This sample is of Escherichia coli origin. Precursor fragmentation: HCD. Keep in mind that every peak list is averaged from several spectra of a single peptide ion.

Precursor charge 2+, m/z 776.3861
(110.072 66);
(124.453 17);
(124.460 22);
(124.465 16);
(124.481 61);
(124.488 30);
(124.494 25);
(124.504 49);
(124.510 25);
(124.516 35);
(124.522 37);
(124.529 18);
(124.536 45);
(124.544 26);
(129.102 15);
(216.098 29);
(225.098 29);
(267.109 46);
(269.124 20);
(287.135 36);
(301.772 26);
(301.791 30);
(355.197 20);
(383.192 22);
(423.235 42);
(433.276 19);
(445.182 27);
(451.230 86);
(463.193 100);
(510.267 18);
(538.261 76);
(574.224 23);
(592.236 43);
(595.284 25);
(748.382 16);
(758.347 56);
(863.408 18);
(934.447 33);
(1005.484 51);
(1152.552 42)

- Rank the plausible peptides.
  QSALFAADAEDTGKK
Chance of being right: 99%

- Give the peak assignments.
  433.276	y4
748.382	y7
863.408	y8
934.447	y9
1005.484	y10
1152.552	y11
216.098	b2
287.135	b3
129.102	y1-H2O
269.124	b3-H2O
383.192	b4-NH3